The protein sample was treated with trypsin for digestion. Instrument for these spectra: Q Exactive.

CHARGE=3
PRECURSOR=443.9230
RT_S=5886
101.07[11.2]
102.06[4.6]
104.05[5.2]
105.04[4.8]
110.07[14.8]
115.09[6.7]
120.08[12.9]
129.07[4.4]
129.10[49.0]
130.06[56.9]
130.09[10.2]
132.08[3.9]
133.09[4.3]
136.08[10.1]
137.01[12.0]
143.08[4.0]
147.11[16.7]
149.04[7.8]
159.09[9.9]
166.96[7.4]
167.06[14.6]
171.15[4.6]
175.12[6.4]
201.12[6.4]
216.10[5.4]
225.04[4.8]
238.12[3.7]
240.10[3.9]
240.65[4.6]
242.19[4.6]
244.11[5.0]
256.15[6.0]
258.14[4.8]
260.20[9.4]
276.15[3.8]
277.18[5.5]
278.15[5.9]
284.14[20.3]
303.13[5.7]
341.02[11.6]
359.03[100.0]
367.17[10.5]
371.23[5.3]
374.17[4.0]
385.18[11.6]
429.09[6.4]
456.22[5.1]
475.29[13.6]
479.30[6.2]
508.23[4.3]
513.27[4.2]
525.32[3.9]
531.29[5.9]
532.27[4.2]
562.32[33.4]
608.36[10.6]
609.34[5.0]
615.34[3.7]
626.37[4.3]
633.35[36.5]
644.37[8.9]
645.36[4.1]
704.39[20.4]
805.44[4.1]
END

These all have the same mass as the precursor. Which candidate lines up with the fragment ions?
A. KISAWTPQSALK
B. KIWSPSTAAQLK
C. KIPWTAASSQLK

(C)
Matched b and y ions by option: 3 for A, 3 for B and 10 for C.

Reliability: 99%
Peaks accounted for:
101.07 imm. Q
129.10 y1-H2O
130.09 y1-NH3
147.11 y1
159.09 imm. W
242.19 b2
260.20 y2
303.13 int SSQ
371.23 y3-NH3
374.17 int ASSQ
456.22 int PWTA
475.29 y4
525.32 b4
562.32 y5
608.36 b5-H2O
615.34 y6-H2O
626.37 b5
633.35 y6
704.39 y7
805.44 y8